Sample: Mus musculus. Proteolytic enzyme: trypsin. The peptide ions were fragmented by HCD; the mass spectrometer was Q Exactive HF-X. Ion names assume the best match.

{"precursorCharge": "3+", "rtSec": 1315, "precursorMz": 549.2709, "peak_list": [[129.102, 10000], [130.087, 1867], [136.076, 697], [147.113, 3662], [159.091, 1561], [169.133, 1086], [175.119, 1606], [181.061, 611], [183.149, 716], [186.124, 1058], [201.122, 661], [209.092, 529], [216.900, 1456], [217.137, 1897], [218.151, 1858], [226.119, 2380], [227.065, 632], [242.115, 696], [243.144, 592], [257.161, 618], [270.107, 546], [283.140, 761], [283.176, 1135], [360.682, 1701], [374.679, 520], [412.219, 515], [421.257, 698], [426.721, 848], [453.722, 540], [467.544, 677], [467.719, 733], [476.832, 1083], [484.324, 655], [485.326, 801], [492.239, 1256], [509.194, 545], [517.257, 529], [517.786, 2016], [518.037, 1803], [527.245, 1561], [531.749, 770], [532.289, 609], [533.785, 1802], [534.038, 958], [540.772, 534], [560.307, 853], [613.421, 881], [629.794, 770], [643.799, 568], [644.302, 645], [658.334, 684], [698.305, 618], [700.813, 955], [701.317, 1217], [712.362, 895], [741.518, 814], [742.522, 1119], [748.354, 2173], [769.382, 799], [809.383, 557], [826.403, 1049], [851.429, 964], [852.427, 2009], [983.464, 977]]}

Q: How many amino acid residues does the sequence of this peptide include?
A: 13 residues in total.

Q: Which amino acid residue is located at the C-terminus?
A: K, lysine.

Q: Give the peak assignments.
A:
y1-H2O: 129.102
y1: 147.113
b6: 748.354
y1-NH3: 130.087
imm(W): 159.091
b11++ isotope: 701.317
b11++: 700.813
b8++: 531.749
b7++: 467.719
imm(Y): 136.076
b10++ isotope: 644.302
b10++: 643.799
b6++: 374.679

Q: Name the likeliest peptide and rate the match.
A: GAYRYHWQSHNVK (confidence 99%)

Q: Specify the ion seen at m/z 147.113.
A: m/z 147.113 is due to y1, that is, the last residue (K), charge 1+.

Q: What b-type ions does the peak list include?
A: b6, b7, b8, b10 and b11.

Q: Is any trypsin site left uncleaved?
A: Missed sites: 1, after R4.

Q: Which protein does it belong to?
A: Unconventional myosin-Ie (Myo1e, E9Q634), residues 5 to 17.